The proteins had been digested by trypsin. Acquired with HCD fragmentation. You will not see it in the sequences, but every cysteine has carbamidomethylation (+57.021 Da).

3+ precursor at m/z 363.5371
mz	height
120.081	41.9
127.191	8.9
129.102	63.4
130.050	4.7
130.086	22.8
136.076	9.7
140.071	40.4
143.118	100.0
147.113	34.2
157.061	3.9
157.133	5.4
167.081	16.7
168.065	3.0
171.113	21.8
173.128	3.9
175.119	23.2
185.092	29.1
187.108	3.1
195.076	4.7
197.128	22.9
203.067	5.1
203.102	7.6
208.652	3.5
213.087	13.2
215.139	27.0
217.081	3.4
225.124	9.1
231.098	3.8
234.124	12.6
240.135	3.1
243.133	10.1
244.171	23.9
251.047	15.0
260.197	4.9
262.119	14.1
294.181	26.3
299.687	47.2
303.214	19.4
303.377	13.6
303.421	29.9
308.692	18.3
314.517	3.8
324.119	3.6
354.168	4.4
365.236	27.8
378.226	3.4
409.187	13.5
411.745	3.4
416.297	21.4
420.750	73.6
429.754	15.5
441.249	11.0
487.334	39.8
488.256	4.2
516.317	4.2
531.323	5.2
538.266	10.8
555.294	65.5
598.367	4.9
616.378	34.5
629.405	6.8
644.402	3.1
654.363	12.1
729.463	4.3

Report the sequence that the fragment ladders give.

The precursor ion (m/z 363.5371, charge 3+) has a neutral mass of 1087.589 Da.

The y series goes from the C-terminus, and its starting value is water plus a proton (19.018):
y1 175.119: +156.101 = R
y2 303.214: +128.095 = K
y3 416.297: +113.083 = L/I
y4 487.334: +71.037 = A
y5 616.378: +129.044 = E
y6 729.463: +113.085 = L/I
Delta (MH+ - last y): 359.13 = a stretch that the mass alone does not identify

Together the steps give <359.13>LEALKR, with each open stretch written as its mass. L = Leu or Ile.

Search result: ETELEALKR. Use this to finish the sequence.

ETE weighs 359.133, for the gap of 359.13.
The whole peptide comes to 1087.587 Da, against 1087.589 measured.

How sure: very high, 99%
Ions assigned:
y_1	175.119
y_2	303.214
y_3	416.297
y_3²⁺	208.652
y_4	487.334
y_4²⁺	244.171
y_5	616.378
y_5²⁺	308.692
y_6	729.463
y_6²⁺	365.236
y_7²⁺	429.754
b_2	231.098
y_5-H2O	598.367
y_5-H2O²⁺	299.687
y_7-H2O²⁺	420.750
b_2-H2O	213.087
a_2	203.102